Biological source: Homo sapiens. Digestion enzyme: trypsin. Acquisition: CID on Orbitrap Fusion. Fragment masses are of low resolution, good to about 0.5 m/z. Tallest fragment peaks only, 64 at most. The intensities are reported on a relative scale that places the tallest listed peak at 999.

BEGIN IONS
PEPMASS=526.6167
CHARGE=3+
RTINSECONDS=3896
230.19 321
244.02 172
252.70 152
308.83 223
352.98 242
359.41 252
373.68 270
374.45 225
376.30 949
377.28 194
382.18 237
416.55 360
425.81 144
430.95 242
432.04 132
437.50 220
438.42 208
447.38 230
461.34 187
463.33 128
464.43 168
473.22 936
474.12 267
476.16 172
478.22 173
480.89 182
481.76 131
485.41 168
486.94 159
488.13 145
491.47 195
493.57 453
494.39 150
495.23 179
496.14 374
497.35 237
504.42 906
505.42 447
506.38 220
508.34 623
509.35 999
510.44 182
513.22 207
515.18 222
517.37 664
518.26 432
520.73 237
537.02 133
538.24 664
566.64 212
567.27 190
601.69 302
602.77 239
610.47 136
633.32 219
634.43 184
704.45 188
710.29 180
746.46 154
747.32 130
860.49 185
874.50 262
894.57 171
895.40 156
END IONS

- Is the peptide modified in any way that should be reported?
  Yes, as follows: a TMT 6/10/11-plex tag on the N-terminus, carbamidomethylation on C1 and a TMT 6/10/11-plex tag on K9.

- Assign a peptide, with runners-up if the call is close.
  [TMT6plex]-C[Carbamidomethyl]DQLQAEQK[TMT6plex]
Confidence in the match: 99%

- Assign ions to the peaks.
  352.98: y4^2
373.68: b4^2
376.30: y1
377.28: y1+i
416.55: y5^2
473.22: b6^2 or y6^2
504.42: y2
538.24: b7^2
601.69: b8^2
633.32: b3 or y3
704.45: y4
746.46: b4
874.50: b5

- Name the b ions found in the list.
  b4, b5, b7 and b8.